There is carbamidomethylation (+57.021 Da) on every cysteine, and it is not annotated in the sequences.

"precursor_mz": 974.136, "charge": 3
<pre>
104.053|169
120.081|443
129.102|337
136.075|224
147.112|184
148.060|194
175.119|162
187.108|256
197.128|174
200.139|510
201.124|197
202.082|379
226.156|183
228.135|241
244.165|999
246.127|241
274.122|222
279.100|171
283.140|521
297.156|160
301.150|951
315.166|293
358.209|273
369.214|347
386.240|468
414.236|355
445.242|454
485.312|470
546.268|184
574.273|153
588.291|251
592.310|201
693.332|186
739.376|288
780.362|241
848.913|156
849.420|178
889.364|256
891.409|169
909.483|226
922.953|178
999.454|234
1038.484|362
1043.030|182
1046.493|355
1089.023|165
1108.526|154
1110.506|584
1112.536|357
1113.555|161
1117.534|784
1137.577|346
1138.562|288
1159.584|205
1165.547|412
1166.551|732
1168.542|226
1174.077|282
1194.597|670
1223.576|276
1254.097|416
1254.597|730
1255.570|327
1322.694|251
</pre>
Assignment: VSNICLGTMTFGTTDKGPMGLFFSNPK
Conf.: 0.99
Alternatives: none
Calculated monoisotopic mass: 2919.3969 Da
Bond coverage: 17 of 26
Protein: NADP-dependent oxidoreductase domain-containing protein (DPMN_070776, A0A9D4BVX2)
Observed mass: 2919.386 Da
Order not shown by the fragments: V1-S2, T8-F11, G12-D15, P18-M19, G20-L21
Fragment assignments: y1 at 147.11, y2 at 244.17, y3 at 358.21, y4 at 445.24, y5 at 592.31, y6 at 739.38, y8 at 909.48, y10 at 1137.58, y11 at 1194.60, y12 at 1322.69, y16^2 at 848.91, y20^2 at 1089.02, y21^2 at 1117.53, y22^2 at 1174.08, y23^2 at 1254.10, b2 at 187.11, b3 at 301.15, b4 at 414.24, y1-H2O at 129.10, y2-H2O at 226.16, y21-H2O^2 at 1108.53, b3-H2O at 283.14, a4 at 386.24, internal NI-CO at 200.14, internal SN at 202.08, internal NI at 228.14, internal IC-CO at 246.13, internal IC at 274.12, internal SNI-H2O at 297.16, internal SNI at 315.17, imm M at 104.05, imm F at 120.08, y16^2 M+1 at 849.42, y23^2 M+1 at 1254.60
Another precursor seems to contribute: VISSILLLGNM(+15.99)VFQQDR/2 at m/z 975.03, with y1 at 175.12, y4 at 546.27, y5 at 693.33, y9 at 1110.51, y10 at 1223.58

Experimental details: Species sampled: Dreissena rostriformis bugensis. Protease for the digest: trypsin. Instrument | Q Exactive HF-X.